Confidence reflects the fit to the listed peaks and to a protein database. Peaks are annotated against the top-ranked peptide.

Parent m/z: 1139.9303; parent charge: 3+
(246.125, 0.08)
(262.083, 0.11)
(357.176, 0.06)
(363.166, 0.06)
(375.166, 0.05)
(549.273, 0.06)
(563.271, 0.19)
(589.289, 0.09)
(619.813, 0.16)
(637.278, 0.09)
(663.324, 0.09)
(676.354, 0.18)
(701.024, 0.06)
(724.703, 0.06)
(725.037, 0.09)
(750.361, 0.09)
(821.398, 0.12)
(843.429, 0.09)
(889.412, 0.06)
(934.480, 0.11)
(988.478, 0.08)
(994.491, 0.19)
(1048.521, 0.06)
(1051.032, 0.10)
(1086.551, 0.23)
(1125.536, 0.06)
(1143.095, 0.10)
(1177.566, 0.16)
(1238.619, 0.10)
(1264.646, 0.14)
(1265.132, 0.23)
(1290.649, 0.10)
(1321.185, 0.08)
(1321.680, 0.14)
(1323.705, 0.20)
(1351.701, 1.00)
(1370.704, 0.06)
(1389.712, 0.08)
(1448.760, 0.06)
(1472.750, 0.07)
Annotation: 1351.701 [b12] | 1086.551 [b20 2+] | 1323.705 [a12] | 994.491 [b18 2+] | 563.271 [b10 2+] | 676.354 [b12 2+] | 619.813 [b11 2+] | 1321.680 [b24 2+ isotope] | 1264.646 [b23 2+] | 262.083 [internal TC[Carbamidomethyl]] | 1238.619 [b11] | 1051.032 [b19 2+] | 1143.095 [b21 2+] | 637.278 [internal PPPSEE] | 663.324 [b6] | 1321.185 [b24 2+] | 988.478 [b9] | 1448.760 [b13] | 1125.536 [b10] | 357.176 [internal LNE] | 1370.704 [b25 2+] | 363.166 [y3] | 889.412 [b8] | 375.166 [internal LTC[Carbamidomethyl]]
Possible peptides:
  SGNTFRPEVHLLPPPSEELALNELVTLTC[Carbamidomethyl]LA (99%)
Chemical formula: C152H245N39O48S; Precursor error: +1.2 ppm; Bond coverage: 15 of 30; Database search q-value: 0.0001; Precursor neutral mass: 3416.769 Da; Cleavage: one end was not made by the enzyme; Stretches of unproven order: S1-R6, P7-E8, P14-E18, N22-E23, T26-T28, C29-A31

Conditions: organism=Homo sapiens. Saliva from people presenting with symptoms suggestive of tuberculosis was profiled by label-free shotgun proteomics to find candidate diagnostic protein biomarkers. Eleven confirmed TB cases were age-matched with eleven patients with other respiratory diseases, and pooled TB and non-TB samples were also run. Sample conditions: material: saliva. Enzyme: trypsin. Fragmentation was carried out by HCD, with Q Exactive as the instrument.